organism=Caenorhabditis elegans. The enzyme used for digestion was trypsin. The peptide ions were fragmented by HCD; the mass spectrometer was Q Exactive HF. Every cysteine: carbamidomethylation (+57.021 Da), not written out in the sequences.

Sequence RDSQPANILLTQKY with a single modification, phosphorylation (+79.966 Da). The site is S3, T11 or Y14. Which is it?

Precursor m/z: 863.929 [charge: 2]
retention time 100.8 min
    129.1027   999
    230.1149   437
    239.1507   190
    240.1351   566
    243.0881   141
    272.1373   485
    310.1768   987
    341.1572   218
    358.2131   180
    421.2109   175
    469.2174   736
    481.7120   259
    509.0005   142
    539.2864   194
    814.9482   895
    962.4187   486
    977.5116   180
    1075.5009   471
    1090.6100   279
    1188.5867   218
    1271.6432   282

Ion(s) b8++ at 481.7120, b8+ at 962.4187 and b9+ at 1075.5009: match for S3, no match for T11. Looking at y2+ at 310.1768, b8+ at 962.4187 and b9+ at 1075.5009, the match is with S3, not with Y14. The modification is on S3: RDS[+79.9663]QPANILLTQKY.

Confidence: 99%
Peak assignments:
mz,ion
230.1149,int. TQ
272.1373,b2+
310.1768,y2+
341.1572,b3-H3PO4+
358.2131,int. TQK
421.2109,y3-NH3+
469.2174,b4-H3PO4+
481.7120,b8++
539.2864,y4+
814.9482,precursor-H3PO4++
962.4187,b8+
1075.5009,b9+
1090.6100,b10-H3PO4+
1188.5867,b10+